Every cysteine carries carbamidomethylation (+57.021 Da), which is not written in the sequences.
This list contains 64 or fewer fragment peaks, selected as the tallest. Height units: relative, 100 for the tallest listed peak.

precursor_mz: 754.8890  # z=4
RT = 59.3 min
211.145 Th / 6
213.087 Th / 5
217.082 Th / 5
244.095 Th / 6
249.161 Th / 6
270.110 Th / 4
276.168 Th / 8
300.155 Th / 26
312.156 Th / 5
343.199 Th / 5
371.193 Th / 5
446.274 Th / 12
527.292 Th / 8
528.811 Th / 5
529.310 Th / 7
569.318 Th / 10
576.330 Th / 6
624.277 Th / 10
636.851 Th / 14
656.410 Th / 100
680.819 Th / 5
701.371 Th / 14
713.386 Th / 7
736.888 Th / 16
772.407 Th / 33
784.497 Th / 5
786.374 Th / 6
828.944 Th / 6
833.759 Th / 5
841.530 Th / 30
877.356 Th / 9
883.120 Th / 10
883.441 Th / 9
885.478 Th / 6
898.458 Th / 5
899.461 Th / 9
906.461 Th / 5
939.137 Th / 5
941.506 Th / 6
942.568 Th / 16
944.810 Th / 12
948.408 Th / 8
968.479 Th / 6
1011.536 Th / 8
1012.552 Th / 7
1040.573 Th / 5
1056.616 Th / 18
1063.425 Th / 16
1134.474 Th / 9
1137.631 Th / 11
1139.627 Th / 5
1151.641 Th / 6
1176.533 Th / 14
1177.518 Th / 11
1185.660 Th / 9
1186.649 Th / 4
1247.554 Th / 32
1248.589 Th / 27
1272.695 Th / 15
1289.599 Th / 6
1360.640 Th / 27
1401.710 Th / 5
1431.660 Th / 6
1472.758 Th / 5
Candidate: IADAFEERAEDLIAAESENTGKPIGLTR
ID confidence: uncertain
Competing matches: IADAFEERAEDLIAAESENTGKPLGLTR (uncertain)
Observed mass: 3015.527 Da
Identified fragments under the best match:
  276.168 y2
  446.274 y4
  656.410 y6
  784.497 y7
  841.530 y8
  942.568 y9
  1056.616 y10
  528.811 y10++
  1185.660 y11
  1272.695 y12
  636.851 y12++
  1401.710 y13
  701.371 y13++
  1472.758 y14
  736.888 y14++
  772.407 y15++
  828.944 y16++
  885.478 y17++
  833.759 y23+++
  906.461 y25+++
  944.810 y26+++
  968.479 y27+++
  300.155 b3
  371.193 b4
  1247.554 b11
  624.277 b11++
  1360.640 b12
  680.819 b12++
  343.199 a4
  211.145 PI internal
  217.082 ES internal
  244.095 EN internal

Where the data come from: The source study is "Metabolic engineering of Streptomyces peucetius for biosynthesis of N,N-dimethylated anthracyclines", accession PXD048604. Organism of origin: Streptomyces peucetius subsp. caesius. Biomass lysed in SDS buffer, chloroform-methanol precipitation, RapiGest, DTT/iodoacetamide, trypsin digestion, StageTip C18 desalting; nanoLC (HSS T3 C18) on Q Exactive HF, positive DDA, MaxQuant LFQ. Proteolytic enzyme: trypsin. Acquisition: HCD on Q Exactive HF.